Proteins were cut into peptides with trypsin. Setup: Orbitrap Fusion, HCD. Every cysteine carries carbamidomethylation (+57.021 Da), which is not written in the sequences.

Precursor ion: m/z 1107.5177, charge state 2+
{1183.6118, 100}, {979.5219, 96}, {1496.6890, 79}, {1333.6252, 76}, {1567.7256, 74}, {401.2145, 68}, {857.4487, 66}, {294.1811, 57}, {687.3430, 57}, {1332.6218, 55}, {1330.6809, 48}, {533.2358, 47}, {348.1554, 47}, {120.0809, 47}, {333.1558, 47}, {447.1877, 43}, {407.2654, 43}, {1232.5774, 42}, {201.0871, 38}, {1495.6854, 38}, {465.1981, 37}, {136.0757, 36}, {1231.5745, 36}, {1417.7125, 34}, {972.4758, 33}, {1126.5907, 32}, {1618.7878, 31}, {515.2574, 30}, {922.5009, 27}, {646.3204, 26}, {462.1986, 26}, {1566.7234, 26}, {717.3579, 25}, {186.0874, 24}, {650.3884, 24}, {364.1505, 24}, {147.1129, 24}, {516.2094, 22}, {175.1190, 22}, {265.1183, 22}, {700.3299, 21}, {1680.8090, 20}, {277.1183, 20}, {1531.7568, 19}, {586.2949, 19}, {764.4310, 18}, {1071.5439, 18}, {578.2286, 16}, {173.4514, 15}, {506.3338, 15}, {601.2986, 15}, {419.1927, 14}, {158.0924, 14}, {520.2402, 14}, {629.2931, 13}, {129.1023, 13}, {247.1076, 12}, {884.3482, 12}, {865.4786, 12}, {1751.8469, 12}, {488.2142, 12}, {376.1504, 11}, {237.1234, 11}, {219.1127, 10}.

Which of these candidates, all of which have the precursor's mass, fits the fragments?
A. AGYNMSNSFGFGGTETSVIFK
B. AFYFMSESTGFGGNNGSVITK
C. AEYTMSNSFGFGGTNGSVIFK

C, that is, AEYTMSNSFGFGGTNGSVIFK.

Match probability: 0.99
Marked peaks: 120.0809 -> F immonium, 129.1023 -> y1-18, 136.0757 -> Y immonium, 147.1129 -> y1, 201.0871 -> b2, 294.1811 -> y2, 364.1505 -> b3, 407.2654 -> y3, 447.1877 -> b4-18, 465.1981 -> b4, 506.3338 -> y4, 578.2286 -> b5-18, 650.3884 -> y6, 764.4310 -> y7, 865.4786 -> y8, 884.3482 -> b8, 922.5009 -> y9, 979.5219 -> y10, 1126.5907 -> y11, 1183.6118 -> y12, 1330.6809 -> y13, 1417.7125 -> y14, 1531.7568 -> y15, 1618.7878 -> y16